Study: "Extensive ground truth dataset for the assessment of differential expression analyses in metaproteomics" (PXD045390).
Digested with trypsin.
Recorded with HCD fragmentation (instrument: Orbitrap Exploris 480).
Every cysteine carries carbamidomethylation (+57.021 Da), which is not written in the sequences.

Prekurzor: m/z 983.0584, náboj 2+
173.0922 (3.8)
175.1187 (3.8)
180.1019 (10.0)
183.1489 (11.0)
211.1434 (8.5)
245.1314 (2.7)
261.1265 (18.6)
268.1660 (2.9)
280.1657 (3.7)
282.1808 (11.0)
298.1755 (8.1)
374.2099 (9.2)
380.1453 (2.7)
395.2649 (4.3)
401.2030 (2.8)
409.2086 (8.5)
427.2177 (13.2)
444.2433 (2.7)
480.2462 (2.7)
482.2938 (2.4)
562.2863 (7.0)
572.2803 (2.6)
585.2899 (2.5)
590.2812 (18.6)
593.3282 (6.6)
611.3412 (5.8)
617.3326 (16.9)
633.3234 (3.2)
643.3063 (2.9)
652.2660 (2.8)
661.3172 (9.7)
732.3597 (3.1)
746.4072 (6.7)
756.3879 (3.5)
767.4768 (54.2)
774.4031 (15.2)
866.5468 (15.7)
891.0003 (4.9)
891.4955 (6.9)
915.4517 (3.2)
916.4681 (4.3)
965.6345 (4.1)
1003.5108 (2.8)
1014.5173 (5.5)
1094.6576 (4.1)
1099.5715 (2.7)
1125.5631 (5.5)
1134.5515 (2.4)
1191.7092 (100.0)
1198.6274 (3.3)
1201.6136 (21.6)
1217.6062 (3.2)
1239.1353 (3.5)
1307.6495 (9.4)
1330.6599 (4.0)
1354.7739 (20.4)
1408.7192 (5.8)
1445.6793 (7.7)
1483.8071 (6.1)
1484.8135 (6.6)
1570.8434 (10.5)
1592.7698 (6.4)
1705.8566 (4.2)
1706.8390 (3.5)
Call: ALPISEYPEVVPPSIVVR, 99%
Error: +2.0 ppm
Cleavages seen: 10 of 17
Neutral mass: 1964.102 Da
Stretches of unproven order: A1-L2, E9-V10, P12-V17
Peaks accounted for: y_11+ at 1191.7092 | y_7+ at 767.4768 | y_12+ at 1354.7739 | internal PISEY at 590.2812 | y_8+ at 866.5468 | b_7+ at 774.4031 | internal PISE at 427.2177 | b_3+ at 282.1808 | internal LP-CO at 183.1489 | y_14+ at 1570.8434 | internal LP at 211.1434 | internal PIS at 298.1755 | y_16++ isotope at 891.4955 | a_7+ at 746.4072 | y_13+ isotope at 1484.8135 | b_6-H2O+ at 593.3282 | y_13+ at 1483.8071 | b_6+ at 611.3412 | y_16++ at 891.0003 | b_4+ at 395.2649 | y_10+ at 1094.6576 | y_1+ at 175.1187 | internal PIS-H2O at 280.1657 | b_7-H2O+ at 756.3879 | b_11+ at 1198.6274 | internal SEY at 380.1453 | b_10+ at 1099.5715 | b_5+ at 482.2938
Apparently also in the isolation window: IM[Oxidation]LFDEPTSALDPEMIK, 2+, precursor 983.48. Ions: b_2+ at 261.1265 | b_3+ at 374.2099 | y_5+ at 617.3326 | y_6+ at 732.3597 | y_9+ at 1003.5108 | y_11+ at 1201.6136 | y_12+ at 1330.6599 | y_13+ at 1445.6793